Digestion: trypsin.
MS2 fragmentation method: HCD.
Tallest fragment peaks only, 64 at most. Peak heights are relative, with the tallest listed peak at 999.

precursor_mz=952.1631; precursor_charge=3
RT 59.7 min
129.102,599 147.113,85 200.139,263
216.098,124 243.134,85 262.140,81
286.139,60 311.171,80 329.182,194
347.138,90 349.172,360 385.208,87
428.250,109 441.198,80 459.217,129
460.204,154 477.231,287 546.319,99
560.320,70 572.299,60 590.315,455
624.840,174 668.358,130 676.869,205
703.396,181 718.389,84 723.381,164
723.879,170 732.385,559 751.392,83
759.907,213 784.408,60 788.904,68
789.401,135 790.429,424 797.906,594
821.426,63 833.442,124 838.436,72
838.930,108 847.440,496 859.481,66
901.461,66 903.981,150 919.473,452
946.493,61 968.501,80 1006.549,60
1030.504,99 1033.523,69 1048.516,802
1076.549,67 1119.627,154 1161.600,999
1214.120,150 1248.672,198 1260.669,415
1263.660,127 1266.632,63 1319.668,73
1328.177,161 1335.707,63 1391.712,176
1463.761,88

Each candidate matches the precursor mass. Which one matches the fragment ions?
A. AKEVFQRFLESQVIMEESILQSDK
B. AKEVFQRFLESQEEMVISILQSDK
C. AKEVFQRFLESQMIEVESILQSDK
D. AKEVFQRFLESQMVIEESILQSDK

Answer: D
Matched b and y ions per candidate: 29 for A, 25 for B, 29 for C and 33 for D.

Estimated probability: 0.99
Fragment assignments: 147.113 y1 | 262.140 y2 | 349.172 y3 | 477.231 y4 | 590.315 y5 | 703.396 y6 | 790.429 y7 | 919.473 y8 | 1048.516 y9 | 1161.600 y10 | 1260.669 y11 | 1391.712 y12 | 1214.120 y20^2 | 1263.660 y21^2 | 1328.177 y22^2 | 200.139 b2 | 329.182 b3 | 428.250 b4 | 859.481 b7 | 1006.549 b8 | 1119.627 b9 | 560.320 b9^2 | 1248.672 b10 | 624.840 b10^2 | 1335.707 b11 | 668.358 b11^2 | 1463.761 b12 | 732.385 b12^2 | 797.906 b13^2 | 847.440 b14^2 | 903.981 b15^2 | 968.501 b16^2 | 1076.549 b18^2 | 129.102 y1-18 | 459.217 y4-18 | 460.204 y4-17 | 572.299 y5-18 | 901.461 y8-18 | 1030.504 y9-18 | 1319.668 y22-17^2 | 311.171 b3-18 | 723.381 b12-18^2 | 723.879 b12-17^2 | 788.904 b13-18^2 | 838.436 b14-18^2 | 838.930 b14-17^2 | 946.493 precursor-17^3 | 216.098 int(SQ) | 243.134 int(LE) | 347.138 int(SQM)